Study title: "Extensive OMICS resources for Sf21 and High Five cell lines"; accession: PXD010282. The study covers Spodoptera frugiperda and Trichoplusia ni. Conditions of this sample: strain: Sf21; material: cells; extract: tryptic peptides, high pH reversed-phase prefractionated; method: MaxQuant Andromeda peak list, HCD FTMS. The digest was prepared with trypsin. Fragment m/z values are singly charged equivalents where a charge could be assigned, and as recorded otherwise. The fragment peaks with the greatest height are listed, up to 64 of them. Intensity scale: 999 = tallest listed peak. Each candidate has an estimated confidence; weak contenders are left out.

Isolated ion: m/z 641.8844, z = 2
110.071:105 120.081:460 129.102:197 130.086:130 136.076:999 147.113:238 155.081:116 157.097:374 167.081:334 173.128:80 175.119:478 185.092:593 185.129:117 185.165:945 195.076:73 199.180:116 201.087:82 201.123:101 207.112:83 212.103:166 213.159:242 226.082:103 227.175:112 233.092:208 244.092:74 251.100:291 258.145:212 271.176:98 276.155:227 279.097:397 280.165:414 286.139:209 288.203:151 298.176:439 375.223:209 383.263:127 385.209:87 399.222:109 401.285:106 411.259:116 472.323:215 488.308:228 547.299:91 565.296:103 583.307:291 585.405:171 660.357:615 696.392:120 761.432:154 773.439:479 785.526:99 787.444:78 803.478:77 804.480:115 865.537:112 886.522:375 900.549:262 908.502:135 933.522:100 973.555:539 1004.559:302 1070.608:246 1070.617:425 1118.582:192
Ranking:
#1 VIPSLLGDIVEK | confident, 99%
Modified residues: none
Chemical formula: C59H103N13O18
Share of listed intensity explained: 43%
Cleavages seen: 9 of 11
Species: Spodoptera frugiperda
Neutral mass: 1281.754 Da
Residues whose order the peaks leave open: V1-I2, G7-D8
Assignments: 147.11 (y1), 276.16 (y2), 375.22 (y3), 488.31 (y4), 660.36 (y6), 773.44 (y7), 886.52 (y8), 973.56 (y9), 1070.61 (y10), 213.16 (b2), 129.10 (y1-H2O), 130.09 (y1-NH3), 258.15 (y2-H2O), 185.17 (a2), 280.17 (internal IPS-H2O), 286.14 (internal LGD), 298.18 (internal IPS), 385.21 (internal GDIV), 399.22 (internal LLGD), 411.26 (internal IPSL), 583.31 (internal PSLLGD)